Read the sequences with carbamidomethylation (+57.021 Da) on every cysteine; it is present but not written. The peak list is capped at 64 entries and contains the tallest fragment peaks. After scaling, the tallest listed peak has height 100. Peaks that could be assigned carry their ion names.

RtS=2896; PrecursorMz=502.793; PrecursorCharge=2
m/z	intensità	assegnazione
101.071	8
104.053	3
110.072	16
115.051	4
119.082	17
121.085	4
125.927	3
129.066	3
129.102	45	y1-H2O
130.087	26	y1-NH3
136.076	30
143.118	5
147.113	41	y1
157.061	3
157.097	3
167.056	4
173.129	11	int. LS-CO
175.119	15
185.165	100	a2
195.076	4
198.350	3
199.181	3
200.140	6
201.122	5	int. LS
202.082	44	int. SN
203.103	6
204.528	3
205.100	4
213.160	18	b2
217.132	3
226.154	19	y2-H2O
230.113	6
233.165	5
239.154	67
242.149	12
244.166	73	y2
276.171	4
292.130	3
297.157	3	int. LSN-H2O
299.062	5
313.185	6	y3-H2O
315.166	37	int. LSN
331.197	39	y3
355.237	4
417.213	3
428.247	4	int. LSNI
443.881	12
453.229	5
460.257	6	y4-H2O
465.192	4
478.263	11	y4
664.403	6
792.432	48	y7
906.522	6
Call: VLSNIFSPK
Chance of being right: 99%
Alternative assignments: none
PTMs: none
Elemental formula: C47H77N11O13
Intensity explained: 65%
Cleavages seen: 5 of 8
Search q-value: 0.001
From protein: HPr kinase/phosphorylase (hprK, A0AAE6ITZ5)
Location: 134-142

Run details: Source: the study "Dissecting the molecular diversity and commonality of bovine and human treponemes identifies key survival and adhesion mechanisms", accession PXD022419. Sample conditions: material: cell pellet. The proteins had been digested by trypsin. MS used: Q Exactive.